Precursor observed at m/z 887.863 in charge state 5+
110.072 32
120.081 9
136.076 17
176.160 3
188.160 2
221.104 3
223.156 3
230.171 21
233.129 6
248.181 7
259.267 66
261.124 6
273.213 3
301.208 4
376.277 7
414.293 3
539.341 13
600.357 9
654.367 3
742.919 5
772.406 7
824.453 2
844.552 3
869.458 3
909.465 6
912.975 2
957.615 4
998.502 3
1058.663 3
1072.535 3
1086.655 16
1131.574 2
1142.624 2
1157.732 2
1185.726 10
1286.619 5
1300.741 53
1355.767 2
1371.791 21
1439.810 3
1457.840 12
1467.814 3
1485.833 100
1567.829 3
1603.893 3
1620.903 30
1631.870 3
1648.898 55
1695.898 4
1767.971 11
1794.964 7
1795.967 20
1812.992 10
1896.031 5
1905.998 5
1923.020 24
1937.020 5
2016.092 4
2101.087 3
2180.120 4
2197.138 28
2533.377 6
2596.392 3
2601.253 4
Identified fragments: 376.28 -> y1+ | 539.34 -> y2+ | 654.37 -> y3+ | 869.46 -> y5+ | 998.50 -> y6+ | 1355.77 -> y7+ | 1131.57 -> y14++ | 301.21 -> b1+ | 414.29 -> b2+ | 600.36 -> b4+ | 957.62 -> b5+ | 1086.66 -> b6+ | 1185.73 -> b7+ | 1371.79 -> b9+ | 1485.83 -> b10+ | 1648.90 -> b11+ | 1795.97 -> b12+ | 1695.90 -> y10-CH4SO+ | 2101.09 -> y13-CH4SO+ | 1467.81 -> b10-H2O+ | 1631.87 -> b11-NH3+ | 273.21 -> a1+ | 1058.66 -> a6+ | 1157.73 -> a7+ | 1457.84 -> a10+ | 1620.90 -> a11+ | 1767.97 -> a12+ | 233.13 -> int. PY-CO | 261.12 -> int. PY | 110.07 -> immonium H | 120.08 -> immonium F | 136.08 -> immonium Y | 230.17 -> whole tag
Candidate peptides:
1. (tmt)-ALADK(tmt)EVDANYFQHIPYLEQEM(ox)K(tmt)ENTDYK(tmt)	0.99
Elemental formula: C188[13C]16H312N42[15N]4O61S
Calculated monoisotopic mass: 4434.2865 Da
Intensity explained: 60%
Cleavages seen: 17 of 28
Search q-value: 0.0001
Protein match: Methionine-binding lipoprotein MetQ (metQ, O32167)
Position in protein: 74-102
Protein's organism: Bacillus subtilis
Observed mass: 4434.279 Da
Order not fixed by the main ion series: A3-D4, D8-A9, Q13-I15, P16-M22, N25-T26

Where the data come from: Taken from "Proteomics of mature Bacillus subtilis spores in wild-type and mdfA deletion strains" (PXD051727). The sample was taken from Bacillus subtilis PY79. Conditions of this sample: strain: PY79; material: mature spores; extract: high pH reversed-phase peptide fraction; fraction: 5. Digested with trypsin. Instrument for these spectra: Orbitrap Fusion.